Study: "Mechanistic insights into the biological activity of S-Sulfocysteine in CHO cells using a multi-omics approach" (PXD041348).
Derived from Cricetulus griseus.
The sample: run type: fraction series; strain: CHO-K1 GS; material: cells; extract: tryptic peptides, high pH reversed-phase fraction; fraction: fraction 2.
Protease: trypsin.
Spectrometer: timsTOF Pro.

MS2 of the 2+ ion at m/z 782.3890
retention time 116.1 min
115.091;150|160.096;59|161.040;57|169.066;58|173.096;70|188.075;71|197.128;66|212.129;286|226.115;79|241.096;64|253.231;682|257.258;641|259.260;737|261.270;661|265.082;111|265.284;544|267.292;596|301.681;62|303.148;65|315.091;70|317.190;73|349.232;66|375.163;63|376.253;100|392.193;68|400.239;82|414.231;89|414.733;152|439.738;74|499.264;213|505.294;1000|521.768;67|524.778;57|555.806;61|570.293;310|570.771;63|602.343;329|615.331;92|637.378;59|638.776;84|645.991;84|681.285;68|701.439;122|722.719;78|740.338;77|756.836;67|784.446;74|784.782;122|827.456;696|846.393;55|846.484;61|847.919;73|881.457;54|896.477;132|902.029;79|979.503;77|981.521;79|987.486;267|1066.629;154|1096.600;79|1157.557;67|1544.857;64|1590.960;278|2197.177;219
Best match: [TMTpro]-AEPPQC[Carbamidomethyl]TSLAW
How sure: high
PTMs: a TMTpro tag on the N-terminus and carbamidomethylation on C6 | Calculated monoisotopic mass: 1562.7724 Da | Precursor mass error: -5.7 ppm | Bonds covered: 5 of 10 | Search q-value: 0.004
Annotation:
115.091;150 = unassigned|160.096;59 = unassigned|161.040;57 = unassigned|169.066;58 = unassigned|173.096;70 = unassigned|188.075;71 = unassigned|197.128;66 = unassigned|212.129;286 = unassigned|226.115;79 = unassigned|241.096;64 = unassigned|253.231;682 = unassigned|257.258;641 = unassigned|259.260;737 = unassigned|261.270;661 = unassigned|265.082;111 = unassigned|265.284;544 = unassigned|267.292;596 = unassigned|301.681;62 = unassigned|303.148;65 = unassigned|315.091;70 = unassigned|317.190;73 = unassigned|349.232;66 = unassigned|375.163;63 = unassigned|376.253;100 = b1+|392.193;68 = unassigned|400.239;82 = unassigned|414.231;89 = unassigned|414.733;152 = unassigned|439.738;74 = unassigned|499.264;213 = unassigned|505.294;1000 = b2+|521.768;67 = unassigned|524.778;57 = unassigned|555.806;61 = unassigned|570.293;310 = unassigned|570.771;63 = unassigned|602.343;329 = b3+|615.331;92 = unassigned|637.378;59 = unassigned|638.776;84 = unassigned|645.991;84 = unassigned|681.285;68 = unassigned|701.439;122 = unassigned|722.719;78 = unassigned|740.338;77 = unassigned|756.836;67 = unassigned|784.446;74 = unassigned|784.782;122 = unassigned|827.456;696 = b5+|846.393;55 = unassigned|846.484;61 = unassigned|847.919;73 = unassigned|881.457;54 = unassigned|896.477;132 = unassigned|902.029;79 = unassigned|979.503;77 = unassigned|981.521;79 = unassigned|987.486;267 = b6+|1066.629;154 = unassigned|1096.600;79 = unassigned|1157.557;67 = b8-H2O+|1544.857;64 = unassigned|1590.960;278 = unassigned|2197.177;219 = unassigned